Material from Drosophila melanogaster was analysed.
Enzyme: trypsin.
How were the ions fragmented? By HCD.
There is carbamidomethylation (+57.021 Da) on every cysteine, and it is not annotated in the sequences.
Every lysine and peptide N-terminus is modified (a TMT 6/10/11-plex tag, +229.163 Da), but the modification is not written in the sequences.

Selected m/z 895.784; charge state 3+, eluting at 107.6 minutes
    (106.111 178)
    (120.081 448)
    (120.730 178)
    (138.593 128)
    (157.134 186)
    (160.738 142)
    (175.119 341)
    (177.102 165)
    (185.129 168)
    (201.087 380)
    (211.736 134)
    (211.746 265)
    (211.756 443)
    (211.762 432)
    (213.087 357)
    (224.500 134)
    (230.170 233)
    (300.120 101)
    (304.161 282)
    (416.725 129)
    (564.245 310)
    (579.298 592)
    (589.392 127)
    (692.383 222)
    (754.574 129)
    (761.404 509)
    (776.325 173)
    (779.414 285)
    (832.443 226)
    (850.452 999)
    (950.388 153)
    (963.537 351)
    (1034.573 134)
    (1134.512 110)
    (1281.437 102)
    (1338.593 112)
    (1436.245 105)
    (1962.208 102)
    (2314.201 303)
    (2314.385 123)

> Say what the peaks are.
175.119: y_1
304.161: y_2
564.245: y_4
776.325: y_6
950.388: y_8
1134.512: y_10
1338.593: y_12
579.298: b_3
692.383: b_4
779.414: b_5
850.452: b_6
963.537: b_7
1034.573: b_8
761.404: b_5-H2O
832.443: b_6-H2O
157.134: internal AL-CO
185.129: internal AL
201.087: internal AE
213.087: internal PD
300.120: internal SPD
120.081: immonium F
230.170: whole tag

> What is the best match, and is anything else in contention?
AYDISALAEALGFALSSPDMEER
Probability: 99%
Alternative assignments: none

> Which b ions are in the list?
b3, b4, b5, b6, b7 and b8.

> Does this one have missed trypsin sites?
Zero.